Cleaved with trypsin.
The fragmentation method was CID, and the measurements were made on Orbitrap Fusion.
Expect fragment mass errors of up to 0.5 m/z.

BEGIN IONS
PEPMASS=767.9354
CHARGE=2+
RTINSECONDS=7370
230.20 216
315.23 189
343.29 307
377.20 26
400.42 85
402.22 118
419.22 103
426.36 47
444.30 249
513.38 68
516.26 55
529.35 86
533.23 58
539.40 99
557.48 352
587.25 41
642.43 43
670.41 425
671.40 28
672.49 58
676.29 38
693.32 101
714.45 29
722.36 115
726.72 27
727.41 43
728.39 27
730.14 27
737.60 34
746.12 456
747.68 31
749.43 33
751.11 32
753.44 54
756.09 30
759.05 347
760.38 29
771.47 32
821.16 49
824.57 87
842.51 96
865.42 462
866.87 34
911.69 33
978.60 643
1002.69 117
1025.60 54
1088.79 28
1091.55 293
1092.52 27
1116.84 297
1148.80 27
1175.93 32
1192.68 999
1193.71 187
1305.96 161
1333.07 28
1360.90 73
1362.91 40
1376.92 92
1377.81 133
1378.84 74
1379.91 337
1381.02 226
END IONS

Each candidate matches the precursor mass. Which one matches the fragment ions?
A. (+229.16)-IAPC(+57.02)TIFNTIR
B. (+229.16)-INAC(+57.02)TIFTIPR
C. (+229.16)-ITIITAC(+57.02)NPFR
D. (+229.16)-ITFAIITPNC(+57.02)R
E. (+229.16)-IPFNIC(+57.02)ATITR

Select C ((+229.16)-ITIITAC(+57.02)NPFR). In terms of matched b and y ions, the counts are 4 for A, 5 for B, 16 for C, 6 for D and 4 for E.

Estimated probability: 99%
Peaks accounted for: 1192.68 [y10], 978.60 [y8], 865.42 [y7], 670.41 [b4], 557.48 [b3], 759.05 [prec-18^2], 343.29 [b1], 1116.84 [b8], 1091.55 [y9], 444.30 [b2], 315.23 [a1], 1193.71 [y10+i], 402.22 [y3-17], 1002.69 [b7], 419.22 [y3], 693.32 [y5], 539.40 [b3-18], 842.51 [b6], 824.57 [b6-18], 529.35 [a3], 1360.90 [b10], 533.23 [y4], 516.26 [y4-17], 753.44 [b5-18], 426.36 [b2-18], 642.43 [a4], 676.29 [y5-17], 771.47 [b5], 671.40 [b4+i], 1092.52 [y9+i]